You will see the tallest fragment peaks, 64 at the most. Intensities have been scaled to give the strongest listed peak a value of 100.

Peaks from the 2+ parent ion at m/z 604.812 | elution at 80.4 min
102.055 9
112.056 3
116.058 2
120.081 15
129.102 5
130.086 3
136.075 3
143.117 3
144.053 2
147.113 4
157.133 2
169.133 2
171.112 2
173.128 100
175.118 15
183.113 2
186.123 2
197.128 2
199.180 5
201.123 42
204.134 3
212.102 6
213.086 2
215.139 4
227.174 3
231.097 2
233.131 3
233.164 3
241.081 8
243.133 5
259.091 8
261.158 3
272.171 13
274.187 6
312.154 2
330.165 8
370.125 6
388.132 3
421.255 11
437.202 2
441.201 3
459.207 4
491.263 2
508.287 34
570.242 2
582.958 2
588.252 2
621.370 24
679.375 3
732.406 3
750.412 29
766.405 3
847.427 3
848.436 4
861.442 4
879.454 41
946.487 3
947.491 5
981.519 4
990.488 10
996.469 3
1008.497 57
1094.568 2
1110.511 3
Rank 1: SLEEELSFVR
Conf.: high, 99%
Next best: none in contention
Molecular formula: C53H85N13O19 | Bonds covered: 8 of 9 | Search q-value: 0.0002 | Order taken from the database: S1-L2
Marked peaks:
mz,ion
102.055,immonium E
120.081,immonium F
173.128,a2
175.118,y1
183.113,b2-H2O
201.123,b2
215.139,int. LE-CO
231.097,int. EE-CO
241.081,int. EE-H2O
243.133,int. LE
259.091,int. EE
274.187,y2
312.154,b3-H2O
330.165,b3
370.125,int. EEE-H2O
388.132,int. EEE
421.255,y3
441.201,b4-H2O
459.207,b4
491.263,y4-NH3
508.287,y4
570.242,b5-H2O
588.252,b5
621.370,y5
732.406,y6-H2O
750.412,y6
861.442,y7-H2O
879.454,y7
990.488,y8-H2O
1008.497,y8

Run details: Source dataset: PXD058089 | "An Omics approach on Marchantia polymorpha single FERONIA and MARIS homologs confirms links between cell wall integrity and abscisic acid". The sample originates from Marchantia polymorpha. Experimental condition: run type: fraction series; material: thallus with rhizoids; pooled conditions: Tak-1, Tak-2, Mpfer-1, Mpmri-1; extract: strong cation exchange fractionation; fraction: SCX fraction 6. Enzymatic digestion was performed using trypsin. MS2 spectra: HCD, acquired on Q Exactive Plus.